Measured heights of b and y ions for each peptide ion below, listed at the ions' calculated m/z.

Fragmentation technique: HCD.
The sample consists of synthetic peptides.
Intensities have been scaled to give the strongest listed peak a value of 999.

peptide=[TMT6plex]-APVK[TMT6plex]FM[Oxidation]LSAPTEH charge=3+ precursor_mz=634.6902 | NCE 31
156.077 = 999 "y1" | 285.119 = 120 "y2" | 301.207 = 180 "b1" |
386.167 = 30 "y3" | 427.797 = 70 "b4 2+" | 483.220 = 200 "y4" |
497.328 = 10 "b3" | 501.331 = 70 "b5 2+" | 554.257 = 30 "y5" |
574.849 = 80 "b6 2+" | 631.391 = 80 "b7 2+" | 641.289 = 20 "y6" |
674.907 = 170 "b8 2+" | 710.425 = 320 "b9 2+" | 801.432 = 30 "y12 2+" |
809.476 = 80 "b11 2+" | 873.997 = 200 "b12 2+"

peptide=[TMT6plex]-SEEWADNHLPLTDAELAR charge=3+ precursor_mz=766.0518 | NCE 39
175.119 = 160 "y1" | 246.156 = 20 "y2" | 317.202 = 30 "b1" |
359.240 = 80 "y3" | 446.245 = 90 "b2" | 559.320 = 390 "y5" |
575.287 = 280 "b3" | 599.770 = 140 "b8 2+" | 656.312 = 20 "b9 2+" |
674.347 = 40 "y6" | 761.367 = 200 "b4" | 775.394 = 110 "y7" |
832.404 = 120 "b5" | 888.479 = 50 "y8" | 947.431 = 529 "b6" |
985.531 = 999 "y9" | 1061.474 = 569 "b7" | 1098.615 = 80 "y10" |
1198.533 = 30 "b8" | 1311.617 = 20 "b9"

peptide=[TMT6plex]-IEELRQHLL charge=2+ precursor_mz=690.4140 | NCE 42
132.102 = 20 "y1" | 245.186 = 100 "y2" | 343.254 = 529 "b1" |
382.245 = 330 "y3" | 435.766 = 569 "b5 2+" | 472.297 = 589 "b2" |
499.795 = 150 "b6 2+" | 510.303 = 60 "y4" | 568.325 = 589 "b7 2+" |
601.339 = 999 "b3" | 624.867 = 170 "b8 2+" | 666.405 = 220 "y5" |
714.424 = 410 "b4" | 779.489 = 460 "y6" | 870.525 = 230 "b5" |
908.531 = 220 "y7" | 998.583 = 50 "b6" | 1037.574 = 330 "y8" |
1135.642 = 20 "b7"

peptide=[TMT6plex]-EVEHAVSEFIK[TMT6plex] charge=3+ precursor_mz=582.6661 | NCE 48
359.213 = 350 "b1" | 362.695 = 559 "b4 2+" | 376.276 = 320 "y1" |
398.214 = 50 "b5 2+" | 458.281 = 330 "b2" | 489.360 = 110 "y2" |
587.324 = 999 "b3" | 636.428 = 50 "y3" | 724.383 = 50 "b4" |
765.471 = 10 "y4" | 795.420 = 10 "b5" | 852.503 = 20 "y5"

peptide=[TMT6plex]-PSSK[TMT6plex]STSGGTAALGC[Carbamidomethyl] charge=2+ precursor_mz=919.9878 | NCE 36
179.048 = 150 "y1" | 236.070 = 210 "y2" | 349.154 = 70 "y3" |
414.255 = 30 "b2" | 420.191 = 20 "y4" | 501.287 = 20 "b3" |
567.332 = 30 "b7 2+" | 595.843 = 40 "b8 2+" | 624.353 = 70 "b9 2+" |
674.877 = 400 "b10 2+" | 710.396 = 759 "b11 2+" | 745.914 = 999 "b12 2+" |
802.456 = 250 "b13 2+" | 830.967 = 150 "b14 2+" | 858.545 = 20 "b4" |
945.577 = 10 "b5" | 1046.625 = 20 "b6" | 1133.657 = 10 "b7" |
1247.700 = 20 "b9" | 1348.747 = 20 "b10" | 1419.784 = 20 "b11" |
1490.822 = 20 "b12"

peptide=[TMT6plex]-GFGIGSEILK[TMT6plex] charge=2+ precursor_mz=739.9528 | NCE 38
287.192 = 480 "b1" | 376.276 = 999 "y1" | 434.260 = 330 "b2" |
489.360 = 500 "y2" | 491.282 = 509 "b3" | 602.444 = 250 "y3" |
604.366 = 290 "b4" | 661.387 = 150 "b5" | 748.419 = 100 "b6" |
818.518 = 70 "y5" | 875.540 = 230 "y6" | 877.462 = 250 "b7" |
988.624 = 30 "y7" | 990.546 = 130 "b8" | 1045.646 = 60 "y8" |
1103.630 = 70 "b9" | 1192.714 = 10 "y9"

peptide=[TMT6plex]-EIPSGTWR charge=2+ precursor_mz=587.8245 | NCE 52
175.119 = 509 "y1" | 260.137 = 90 "y4 2+" | 359.213 = 999 "b1" |
361.198 = 60 "y2" | 462.246 = 10 "y3" | 472.297 = 310 "b2" |
519.267 = 20 "y4" | 569.350 = 20 "b3" | 606.299 = 20 "y5" |
656.382 = 40 "b4" | 703.352 = 40 "y6" | 713.403 = 30 "b5" |
816.436 = 20 "y7"

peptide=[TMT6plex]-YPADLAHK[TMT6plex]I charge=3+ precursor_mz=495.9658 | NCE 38
313.713 = 559 "y3 2+" | 349.232 = 120 "y4 2+" | 393.234 = 490 "b1" |
405.774 = 50 "y5 2+" | 463.287 = 20 "y6 2+" | 489.360 = 799 "y2" |
490.286 = 20 "b2" | 499.269 = 40 "b7 2+" | 547.332 = 80 "y8 2+" |
561.323 = 110 "b3" | 626.419 = 330 "y3" | 676.350 = 999 "b4" |
697.456 = 120 "y4" | 789.434 = 260 "b5" | 810.540 = 20 "y5" |
860.472 = 280 "b6"

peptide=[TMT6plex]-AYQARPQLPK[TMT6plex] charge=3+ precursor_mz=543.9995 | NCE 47
237.168 = 70 "y2 2+" | 301.207 = 450 "b1" | 376.276 = 390 "y1" |
410.237 = 70 "b5 2+" | 458.764 = 10 "b6 2+" | 464.271 = 370 "b2" |
473.328 = 999 "y2" | 519.835 = 10 "y7 2+" | 522.793 = 50 "b7 2+" |
579.335 = 10 "b8 2+" | 586.413 = 90 "y3" | 592.329 = 370 "b3" |
663.366 = 140 "b4" | 665.396 = 30 "y9 2+" | 714.471 = 10 "y4" |
811.524 = 90 "y5" | 819.467 = 10 "b5" | 916.520 = 20 "b6" |
1044.579 = 10 "b7"

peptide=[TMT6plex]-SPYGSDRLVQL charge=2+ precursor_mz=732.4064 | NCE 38
132.102 = 20 "y1" | 260.160 = 70 "y2" | 317.202 = 999 "b1" |
359.229 = 20 "y3" | 414.255 = 10 "b2" | 472.313 = 10 "y4" |
496.754 = 250 "b7 2+" | 553.296 = 70 "b8 2+" | 574.309 = 20 "y10 2+" |
577.318 = 170 "b3" | 602.830 = 120 "b9 2+" | 628.414 = 340 "y5" |
634.340 = 90 "b4" | 666.859 = 160 "b10 2+" | 721.372 = 90 "b5" |
743.441 = 20 "y6" | 830.473 = 20 "y7" | 836.399 = 170 "b6" |
887.495 = 90 "y8" | 1050.558 = 70 "y9" | 1105.584 = 10 "b8" |
1147.611 = 480 "y10" | 1204.652 = 20 "b9"

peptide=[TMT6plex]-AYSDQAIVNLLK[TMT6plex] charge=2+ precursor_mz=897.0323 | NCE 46
301.207 = 629 "b1" | 376.276 = 490 "y1" | 464.271 = 290 "b2" |
489.360 = 190 "y2" | 551.303 = 140 "b3" | 602.444 = 100 "y3" |
666.330 = 999 "b4" | 716.487 = 90 "y4" | 794.388 = 689 "b5" |
815.555 = 50 "y5" | 865.425 = 649 "b6" | 928.639 = 20 "y6" |
978.509 = 200 "b7" | 1077.578 = 60 "b8" | 1191.621 = 60 "b9"

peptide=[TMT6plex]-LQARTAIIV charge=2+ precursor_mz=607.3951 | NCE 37
118.086 = 50 "y1" | 231.170 = 280 "y2" | 343.254 = 250 "b1" |
344.254 = 30 "y3" | 349.729 = 200 "b4 2+" | 400.253 = 120 "b5 2+" |
435.772 = 450 "b6 2+" | 436.272 = 150 "y8 2+" | 471.313 = 150 "b2" |
492.314 = 999 "b7 2+" | 542.350 = 100 "b3" | 548.856 = 659 "b8 2+" |
672.440 = 30 "y6" | 743.477 = 90 "y7" | 870.536 = 90 "b6" |
871.536 = 280 "y8" | 983.620 = 200 "b7"

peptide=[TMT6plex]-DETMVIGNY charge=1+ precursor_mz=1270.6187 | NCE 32
345.197 = 100 "b1" | 474.240 = 140 "b2" | 575.287 = 290 "b3" |
706.328 = 829 "b4" | 805.396 = 999 "b5" | 918.480 = 430 "b6" |
975.502 = 150 "b7" | 1089.545 = 110 "b8"

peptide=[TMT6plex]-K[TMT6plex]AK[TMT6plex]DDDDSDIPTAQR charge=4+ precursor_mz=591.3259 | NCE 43
175.119 = 280 "y1" | 286.661 = 120 "y5 2+" | 294.218 = 30 "b1 2+" |
303.178 = 40 "y2" | 339.246 = 30 "b3 3+" | 374.215 = 150 "y3" |
377.588 = 220 "b4 3+" | 415.931 = 290 "b5 3+" | 454.273 = 240 "b6 3+" |
475.262 = 350 "y4" | 492.615 = 310 "b7 3+" | 508.365 = 20 "b3 2+" |
521.626 = 60 "b8 3+" | 559.968 = 799 "b9 3+" | 565.879 = 100 "b4 2+" |
572.315 = 999 "y5" | 587.428 = 30 "b1" | 597.663 = 30 "b10 3+" |
623.392 = 140 "b5 2+" | 680.906 = 70 "b6 2+" | 685.399 = 240 "y6" |
730.062 = 20 "b14 3+" | 738.419 = 110 "b7 2+" | 781.935 = 30 "b8 2+" |
800.426 = 30 "y7" | 839.449 = 430 "b9 2+" | 887.458 = 80 "y8" |
1002.485 = 40 "y9" | 1117.512 = 30 "y10" | 1232.539 = 20 "y11"